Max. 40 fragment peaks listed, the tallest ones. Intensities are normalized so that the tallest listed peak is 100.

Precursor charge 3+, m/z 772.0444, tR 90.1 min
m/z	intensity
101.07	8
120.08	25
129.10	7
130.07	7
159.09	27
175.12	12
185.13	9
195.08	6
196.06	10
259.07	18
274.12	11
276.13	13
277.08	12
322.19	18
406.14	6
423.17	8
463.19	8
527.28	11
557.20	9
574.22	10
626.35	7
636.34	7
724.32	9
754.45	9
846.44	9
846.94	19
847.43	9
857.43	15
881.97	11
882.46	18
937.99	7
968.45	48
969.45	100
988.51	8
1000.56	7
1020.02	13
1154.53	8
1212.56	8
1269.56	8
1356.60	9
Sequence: EM[Oxidation]FQAGELQQHLQENGIAVR, probability 60%
Assigned peaks: 101.07 is imm. Q, 120.08 is imm. F, 175.12 is y(1), 259.07 is b(2)-H2O, 277.08 is b(2), 406.14 is b(3)-H2O, 846.44 is y(15)²⁺, 846.94 is y(15)²⁺ iso1, 881.97 is y(16)²⁺

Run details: The proteins had been digested by trypsin. Instrument used: Orbitrap Exploris 480. Fragmentation used: HCD.